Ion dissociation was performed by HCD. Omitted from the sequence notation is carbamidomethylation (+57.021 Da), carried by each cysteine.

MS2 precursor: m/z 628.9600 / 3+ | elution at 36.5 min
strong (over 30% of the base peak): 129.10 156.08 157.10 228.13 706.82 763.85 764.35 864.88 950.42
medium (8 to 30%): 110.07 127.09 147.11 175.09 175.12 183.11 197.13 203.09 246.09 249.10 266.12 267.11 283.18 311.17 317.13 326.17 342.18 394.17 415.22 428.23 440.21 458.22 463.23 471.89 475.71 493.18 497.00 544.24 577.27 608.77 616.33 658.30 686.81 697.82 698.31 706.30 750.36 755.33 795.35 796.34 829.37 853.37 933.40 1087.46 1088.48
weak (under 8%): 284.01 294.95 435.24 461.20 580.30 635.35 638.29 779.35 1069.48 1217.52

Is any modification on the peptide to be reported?
No modifications to list.

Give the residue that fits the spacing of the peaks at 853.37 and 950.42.
The gap is 97.05, which matches proline (P), residue mass 97.05.

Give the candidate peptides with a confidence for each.
GVAMNPVEHPFGGGNHQH [90%]

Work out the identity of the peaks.
imm(H) 110.07
a_2 129.10
y_1 156.08
b_2 157.10
internal AM-CO 175.09
internal PV 197.13
internal AM 203.09
b_3 228.13
internal MN 246.09
y_2-H2O 266.12
y_2-NH3 267.11
internal NPV 311.17
internal AMN 317.13
internal PVE 326.17
internal NPVE 440.21
internal PVEH 463.23
y_9++ 475.71
y_10++ 544.24
y_11++ 608.77
b_13-H2O++ 638.29
y_12++ 658.30
y_13-H2O++ 697.82
y_13-NH3++ 698.31
y_7 706.30
y_13++ 706.82
y_14-NH3++ 755.33
y_14++ 763.85
y_14++ M+1 764.35
y_15++ 829.37
y_8 853.37
y_16++ 864.88
y_9-NH3 933.40
y_9 950.42

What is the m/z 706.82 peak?
At m/z 706.82 the ion is y_13++, which denotes the last 13 residues (PVEHPFGGGNHQH), charge 2+.

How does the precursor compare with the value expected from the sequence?
Theory gives m/z 628.9568; the error is then +5.1 ppm.

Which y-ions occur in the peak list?
y1, y7, y8, y9, y10, y11, y12, y13, y14, y15 and y16.

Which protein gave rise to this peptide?
Large ribosomal subunit protein uL2 (RPL8, P62917), residues 201 to 218.